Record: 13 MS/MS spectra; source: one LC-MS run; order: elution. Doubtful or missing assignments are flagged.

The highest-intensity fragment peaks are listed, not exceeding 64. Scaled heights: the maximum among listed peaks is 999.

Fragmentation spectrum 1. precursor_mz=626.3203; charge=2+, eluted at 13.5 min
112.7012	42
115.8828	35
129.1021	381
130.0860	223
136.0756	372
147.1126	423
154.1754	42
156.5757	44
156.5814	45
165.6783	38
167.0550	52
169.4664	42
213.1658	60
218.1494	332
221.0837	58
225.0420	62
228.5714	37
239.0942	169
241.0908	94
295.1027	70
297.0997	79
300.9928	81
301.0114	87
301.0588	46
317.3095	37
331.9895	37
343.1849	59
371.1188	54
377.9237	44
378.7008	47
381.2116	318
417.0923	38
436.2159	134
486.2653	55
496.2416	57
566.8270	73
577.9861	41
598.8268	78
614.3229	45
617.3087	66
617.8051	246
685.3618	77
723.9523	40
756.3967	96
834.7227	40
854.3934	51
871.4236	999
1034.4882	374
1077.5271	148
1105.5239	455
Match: RK[Lactyl]EQAADYAK
P(correct): 85%
Runners-up: none in contention
Molecular formula: C53H86N16O19
Error: +0.4 ppm
Intensity explained: 75%
Peak labels:
* 129.10 = y1-H2O
* 130.09 = y1-NH3
* 136.08 = Imm-Y
* 147.11 = y1
* 218.15 = y2
* 343.18 = b5 2+
* 378.70 = b6 2+
* 381.21 = y3
* 436.22 = b7 2+
* 486.27 = b3
* 496.24 = y4
* 614.32 = b4
* 617.31 = precursor-H2O 2+
* 617.81 = precursor-NH3 2+
* 685.36 = b5
* 756.40 = b6
* 854.39 = b7-NH3
* 871.42 = b7
* 1034.49 = b8
* 1077.53 = y9-H2O
* 1105.52 = b9

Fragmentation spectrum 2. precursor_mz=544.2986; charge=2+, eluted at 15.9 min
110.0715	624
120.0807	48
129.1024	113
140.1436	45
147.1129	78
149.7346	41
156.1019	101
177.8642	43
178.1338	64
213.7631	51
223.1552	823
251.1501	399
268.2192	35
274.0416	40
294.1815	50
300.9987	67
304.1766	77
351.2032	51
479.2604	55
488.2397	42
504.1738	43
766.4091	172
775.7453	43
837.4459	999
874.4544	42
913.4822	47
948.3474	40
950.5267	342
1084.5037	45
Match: HIASK[Lactyl]QGFK
P(correct): 90%
Runners-up: none in contention
Molecular formula: C49H78N14O14
Error: +0.4 ppm
Intensity explained: 83%
Peak labels:
* 110.07 = Imm-H
* 120.08 = Imm-F
* 129.10 = y1-H2O
* 147.11 = y1
* 223.16 = a2
* 251.15 = b2
* 294.18 = y2
* 304.18 = b3-H2O
* 351.20 = y3
* 479.26 = y4
* 766.41 = y6
* 837.45 = y7
* 950.53 = y8

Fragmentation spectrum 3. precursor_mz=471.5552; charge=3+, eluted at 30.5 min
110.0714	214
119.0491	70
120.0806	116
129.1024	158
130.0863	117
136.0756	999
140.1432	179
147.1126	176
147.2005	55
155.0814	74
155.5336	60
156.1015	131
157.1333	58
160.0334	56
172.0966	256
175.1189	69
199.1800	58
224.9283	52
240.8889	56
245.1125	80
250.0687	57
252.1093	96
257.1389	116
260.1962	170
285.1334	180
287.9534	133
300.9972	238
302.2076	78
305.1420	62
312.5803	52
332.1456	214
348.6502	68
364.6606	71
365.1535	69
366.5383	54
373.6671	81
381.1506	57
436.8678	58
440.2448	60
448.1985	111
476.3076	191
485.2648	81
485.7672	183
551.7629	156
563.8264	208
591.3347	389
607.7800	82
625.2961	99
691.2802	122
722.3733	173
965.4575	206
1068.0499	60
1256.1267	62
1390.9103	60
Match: YFHNEM[Oxidation]DK[Lactyl]LK
P(correct): 85%
Runners-up: none in contention
Molecular formula: C63H93N15O20S
Error: -0.3 ppm
Intensity explained: 40%
Peak labels:
* 110.07 = Imm-H
* 120.08 = Imm-F
* 129.10 = y1-H2O
* 130.09 = y1-NH3
* 136.08 = Imm-Y
* 147.11 = y1
* 260.20 = y2
* 381.15 = HNE internal
* 448.20 = b3
* 551.76 = y8 2+
* 625.30 = y9 2+
* 691.28 = b5
* 722.37 = y5
* 965.46 = y7

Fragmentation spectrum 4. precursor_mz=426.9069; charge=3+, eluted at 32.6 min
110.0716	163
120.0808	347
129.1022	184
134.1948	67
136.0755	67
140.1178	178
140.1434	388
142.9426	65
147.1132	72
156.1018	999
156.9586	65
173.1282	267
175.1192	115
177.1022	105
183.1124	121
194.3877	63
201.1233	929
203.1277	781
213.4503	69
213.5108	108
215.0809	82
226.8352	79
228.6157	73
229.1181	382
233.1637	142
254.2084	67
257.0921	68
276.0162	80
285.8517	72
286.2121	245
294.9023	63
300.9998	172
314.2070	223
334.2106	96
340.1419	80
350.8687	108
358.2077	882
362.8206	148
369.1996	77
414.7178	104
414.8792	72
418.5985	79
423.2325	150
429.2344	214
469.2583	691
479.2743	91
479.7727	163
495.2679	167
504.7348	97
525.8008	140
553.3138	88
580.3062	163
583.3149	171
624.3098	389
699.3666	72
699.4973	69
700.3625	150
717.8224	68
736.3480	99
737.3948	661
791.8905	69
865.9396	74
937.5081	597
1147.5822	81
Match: IDIK[Lactyl]IEHPGGK
P(correct): 75%
Runners-up: none in contention
Peak labels:
* 110.07 = Imm-H
* 129.10 = y1-H2O
* 147.11 = y1
* 201.12 = a2
* 229.12 = b2
* 314.21 = a3
* 350.87 = y9 3+
* 358.21 = y4
* 369.20 = y7 2+
* 429.23 = DIK[Lactyl] internal
* 469.26 = y8 2+
* 495.27 = y5
* 525.80 = y9 2+
* 580.31 = K[Lactyl]IEH internal
* 583.31 = y10 2+
* 624.31 = y6
* 737.39 = y7
* 937.51 = y8

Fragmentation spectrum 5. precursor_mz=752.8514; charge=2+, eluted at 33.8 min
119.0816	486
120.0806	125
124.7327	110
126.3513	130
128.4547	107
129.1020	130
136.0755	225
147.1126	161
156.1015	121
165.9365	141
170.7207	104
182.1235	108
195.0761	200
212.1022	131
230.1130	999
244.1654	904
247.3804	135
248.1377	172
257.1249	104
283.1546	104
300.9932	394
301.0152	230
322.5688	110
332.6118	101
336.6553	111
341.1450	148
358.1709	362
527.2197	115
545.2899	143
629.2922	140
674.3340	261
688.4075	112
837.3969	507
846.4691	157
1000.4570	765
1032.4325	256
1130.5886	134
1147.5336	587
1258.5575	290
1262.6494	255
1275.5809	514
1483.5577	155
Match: TQQFYYEK[Carboxymethyl]DPK
P(correct): 75%
Runners-up: none in contention
Peak labels:
* 120.08 = Imm-F
* 129.10 = y1-H2O
* 136.08 = Imm-Y
* 147.11 = y1
* 212.10 = b2-H2O
* 230.11 = b2
* 244.17 = y2
* 257.12 = QQ internal
* 341.15 = b3-NH3
* 358.17 = b3
* 545.29 = y4
* 629.29 = y9-H2O 2+
* 674.33 = y5
* 837.40 = y6
* 1000.46 = y7
* 1147.53 = y8
* 1258.56 = y9-NH3
* 1275.58 = y9

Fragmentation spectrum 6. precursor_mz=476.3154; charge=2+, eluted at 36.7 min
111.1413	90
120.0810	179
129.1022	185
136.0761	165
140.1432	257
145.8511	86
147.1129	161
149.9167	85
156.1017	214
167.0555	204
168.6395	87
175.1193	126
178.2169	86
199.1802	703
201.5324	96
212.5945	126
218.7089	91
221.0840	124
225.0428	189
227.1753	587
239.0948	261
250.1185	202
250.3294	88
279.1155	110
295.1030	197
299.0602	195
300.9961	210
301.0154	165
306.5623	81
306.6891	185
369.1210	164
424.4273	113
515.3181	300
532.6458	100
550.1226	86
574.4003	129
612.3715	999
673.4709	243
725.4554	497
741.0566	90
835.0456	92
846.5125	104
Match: IILPPK[Lactyl]AK
P(correct): 45%
Runners-up: ILLPPK[Lactyl]AK (confidence 40%)
These differ only by I and L, which have the same mass.
Peak labels under the best match:
* 129.10 = y1-H2O
* 147.11 = y1
* 199.18 = a2
* 227.18 = b2
* 306.69 = y5 2+
* 515.32 = y4
* 612.37 = y5
* 725.46 = y6

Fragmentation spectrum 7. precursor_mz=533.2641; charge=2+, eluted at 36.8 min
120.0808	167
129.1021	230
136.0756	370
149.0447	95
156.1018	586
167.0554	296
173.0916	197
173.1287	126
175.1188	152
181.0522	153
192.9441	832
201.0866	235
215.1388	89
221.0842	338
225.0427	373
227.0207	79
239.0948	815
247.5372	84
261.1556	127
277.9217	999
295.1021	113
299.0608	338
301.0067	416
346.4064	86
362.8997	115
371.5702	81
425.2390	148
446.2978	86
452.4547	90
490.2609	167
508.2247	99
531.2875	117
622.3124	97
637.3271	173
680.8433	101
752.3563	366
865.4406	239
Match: AEIDFK[Lactyl]DR
P(correct): 90%
Runners-up: none in contention
Molecular formula: C46H72N12O17
Error: -0.2 ppm
Intensity explained: 18%
Peak labels:
* 120.08 = Imm-F
* 173.09 = a2
* 175.12 = y1
* 201.09 = b2
* 490.26 = y3
* 637.33 = y4
* 752.36 = y5
* 865.44 = y6

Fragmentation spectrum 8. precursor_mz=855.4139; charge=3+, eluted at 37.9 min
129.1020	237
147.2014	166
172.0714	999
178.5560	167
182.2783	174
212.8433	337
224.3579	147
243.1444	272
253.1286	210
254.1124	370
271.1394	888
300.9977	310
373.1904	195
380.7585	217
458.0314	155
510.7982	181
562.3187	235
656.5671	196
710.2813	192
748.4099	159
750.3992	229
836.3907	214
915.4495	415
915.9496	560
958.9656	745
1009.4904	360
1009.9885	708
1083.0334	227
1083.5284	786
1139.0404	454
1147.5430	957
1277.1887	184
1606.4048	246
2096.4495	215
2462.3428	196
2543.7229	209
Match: NGVEFTSGGNAAHDTGK[Lactyl]VTSSLQSK
P(correct): 25%
Runners-up: none in contention
Peak labels:
* 129.10 = y1-H2O
* 172.07 = b2
* 243.14 = a3
* 253.13 = b3-H2O
* 254.11 = b3-NH3
* 271.14 = b3
* 562.32 = y5
* 750.40 = y7
* 915.45 = y18 2+
* 915.95 = y18 2+ iso1
* 958.97 = y19 2+
* 1009.49 = y20 2+
* 1009.99 = y20 2+ iso1
* 1083.03 = y21 2+
* 1139.04 = y22-NH3 2+
* 1147.54 = y22 2+

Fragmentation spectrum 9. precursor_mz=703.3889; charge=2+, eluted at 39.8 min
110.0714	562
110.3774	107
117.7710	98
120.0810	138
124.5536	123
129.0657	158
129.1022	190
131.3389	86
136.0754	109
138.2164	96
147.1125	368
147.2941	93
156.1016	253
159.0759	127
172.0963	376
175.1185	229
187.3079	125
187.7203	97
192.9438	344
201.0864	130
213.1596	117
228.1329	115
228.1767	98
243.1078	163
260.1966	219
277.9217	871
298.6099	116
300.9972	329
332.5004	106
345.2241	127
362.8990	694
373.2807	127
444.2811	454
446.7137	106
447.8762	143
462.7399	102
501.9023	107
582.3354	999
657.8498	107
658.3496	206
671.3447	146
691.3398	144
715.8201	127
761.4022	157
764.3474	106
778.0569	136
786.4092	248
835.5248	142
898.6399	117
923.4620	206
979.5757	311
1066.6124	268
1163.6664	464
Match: GANPSGSYK[Lactyl]VIIK
P(correct): 90%
Runners-up: none in contention
Molecular formula: C63H104N16O20
Error: +1.4 ppm
Intensity explained: 30%
Peak labels:
* 129.07 = b2
* 129.10 = y1-H2O
* 136.08 = Imm-Y
* 147.11 = y1
* 243.11 = b3
* 260.20 = y2
* 373.28 = y3
* 582.34 = y10 2+
* 835.52 = y6
* 979.58 = y8
* 1066.61 = y9
* 1163.67 = y10

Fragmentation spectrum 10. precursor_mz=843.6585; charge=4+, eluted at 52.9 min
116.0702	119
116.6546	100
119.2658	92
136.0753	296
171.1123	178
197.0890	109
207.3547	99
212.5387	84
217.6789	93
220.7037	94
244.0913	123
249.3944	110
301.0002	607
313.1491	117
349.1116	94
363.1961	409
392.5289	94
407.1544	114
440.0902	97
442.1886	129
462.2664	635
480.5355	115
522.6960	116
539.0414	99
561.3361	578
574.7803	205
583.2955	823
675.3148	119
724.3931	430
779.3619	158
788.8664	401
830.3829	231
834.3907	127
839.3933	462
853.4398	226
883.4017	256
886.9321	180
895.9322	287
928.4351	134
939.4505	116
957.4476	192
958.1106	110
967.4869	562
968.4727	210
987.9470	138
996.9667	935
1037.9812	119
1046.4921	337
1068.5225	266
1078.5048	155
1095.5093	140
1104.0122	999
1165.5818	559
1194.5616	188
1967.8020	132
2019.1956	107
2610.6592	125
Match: TDKHPPK[Lactyl]NWGDVETLSDVDPTNEYVVSTR
P(correct): 50%
Runners-up: TDK[Lactyl]HPPKNWGDVETLSDVDPTNEYVVSTR (confidence 35%)
These differ only in where the modification sits.
Peak labels under the best match:
* 136.08 = Imm-Y
* 244.09 = NE internal
* 313.15 = PTN internal
* 363.20 = y3
* 407.15 = NEY internal
* 442.19 = PTNE internal
* 462.27 = y4
* 561.34 = y5
* 574.78 = y10-NH3 2+
* 583.30 = y10 2+
* 724.39 = y6
* 788.87 = b13 2+
* 830.38 = b14-H2O 2+
* 839.39 = b14 2+
* 853.44 = y7
* 883.40 = b23 3+
* 886.93 = b15-H2O 2+
* 895.93 = b15 2+
* 939.45 = b16 2+
* 967.49 = y8
* 987.95 = b17-H2O 2+
* 996.97 = b17 2+
* 1037.98 = b18-NH3 2+
* 1046.49 = b18 2+
* 1068.52 = y9
* 1095.51 = b19-NH3 2+
* 1104.01 = b19 2+
* 1165.58 = y10
* 1194.56 = b21-NH3 2+

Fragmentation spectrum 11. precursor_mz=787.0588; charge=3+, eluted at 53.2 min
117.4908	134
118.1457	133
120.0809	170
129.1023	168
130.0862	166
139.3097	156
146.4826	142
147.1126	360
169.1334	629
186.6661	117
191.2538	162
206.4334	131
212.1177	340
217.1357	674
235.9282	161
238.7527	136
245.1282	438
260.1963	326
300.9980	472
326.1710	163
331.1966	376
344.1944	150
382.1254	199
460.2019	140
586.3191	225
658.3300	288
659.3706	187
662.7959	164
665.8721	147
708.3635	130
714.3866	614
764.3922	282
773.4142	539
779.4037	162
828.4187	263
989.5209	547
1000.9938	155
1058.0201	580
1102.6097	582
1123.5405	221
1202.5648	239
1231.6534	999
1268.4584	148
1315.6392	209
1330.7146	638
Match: IMN[Deamidated]EK[hydroxyisobutyryl]QIEQAAHELYAAPSK selected as M+1
P(correct): 35%
Runners-up: none in contention
Peak labels:
* 129.10 = y1-H2O
* 130.09 = y1-NH3
* 147.11 = y1
* 217.14 = a2
* 245.13 = b2
* 331.20 = y3
* 764.39 = y14 2+
* 828.42 = y15 2+

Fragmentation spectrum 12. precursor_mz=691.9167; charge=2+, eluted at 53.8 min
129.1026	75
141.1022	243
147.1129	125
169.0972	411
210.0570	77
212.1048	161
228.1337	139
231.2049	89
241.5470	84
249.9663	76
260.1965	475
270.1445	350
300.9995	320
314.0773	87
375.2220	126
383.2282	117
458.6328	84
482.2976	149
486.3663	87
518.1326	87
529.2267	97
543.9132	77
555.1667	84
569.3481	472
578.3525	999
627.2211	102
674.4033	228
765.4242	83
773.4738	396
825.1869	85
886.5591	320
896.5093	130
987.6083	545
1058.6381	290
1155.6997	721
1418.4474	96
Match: AGVPATLVK[Lactyl]VDLK
P(correct): 90%
Runners-up: none in contention
Molecular formula: C63H111N15O19
Error: +0.6 ppm
Intensity explained: 76%
Peak labels:
* 129.10 = y1-H2O
* 141.10 = PA-CO internal
* 147.11 = y1
* 169.10 = PA internal
* 228.13 = b3
* 260.20 = y2
* 270.14 = PAT internal
* 375.22 = y3
* 383.23 = PATL internal
* 482.30 = PATLV internal
* 569.35 = y10-H2O 2+
* 578.35 = y10 2+
* 674.40 = y5
* 773.47 = y6
* 886.56 = y7
* 987.61 = y8
* 1058.64 = y9
* 1155.70 = y10

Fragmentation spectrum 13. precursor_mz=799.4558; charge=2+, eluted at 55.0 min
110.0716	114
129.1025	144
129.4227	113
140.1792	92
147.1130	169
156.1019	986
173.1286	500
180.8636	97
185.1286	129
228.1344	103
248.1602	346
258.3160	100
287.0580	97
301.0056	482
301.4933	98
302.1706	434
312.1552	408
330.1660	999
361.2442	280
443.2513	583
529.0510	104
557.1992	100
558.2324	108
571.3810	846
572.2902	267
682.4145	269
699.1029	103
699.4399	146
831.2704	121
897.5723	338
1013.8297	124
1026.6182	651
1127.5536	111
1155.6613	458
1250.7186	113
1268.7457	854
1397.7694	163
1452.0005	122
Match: K[Lactyl]ELEEVVQPIITK
P(correct): 90%
Runners-up: none in contention
Molecular formula: C72H124N16O24
Error: -0.2 ppm
Intensity explained: 69%
Peak labels:
* 129.10 = y1-H2O
* 147.11 = y1
* 173.13 = a1
* 228.13 = VQ internal
* 248.16 = y2
* 302.17 = a2
* 312.16 = b2-H2O
* 330.17 = b2
* 361.24 = y3
* 443.25 = b3
* 571.38 = y5
* 572.29 = b4
* 682.41 = y6-NH3
* 699.44 = y6
* 897.57 = y8
* 1026.62 = y9
* 1155.66 = y10
* 1268.75 = y11

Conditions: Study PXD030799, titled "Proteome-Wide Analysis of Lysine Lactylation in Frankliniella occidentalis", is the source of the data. Taxon: Frankliniella sp. BIOUG14947-G11. Whole thrips ground in liquid nitrogen, urea lysis, TCA precipitation, trypsin digestion, anti-L-lactyllysine antibody immunoaffinity enrichment; nanoLC reversed-phase C18, 60 min gradient, Orbitrap data-dependent MS/MS (HCD). Digest: trypsin. For these measurements the instrument was Q Exactive HF and fragmentation was done by HCD.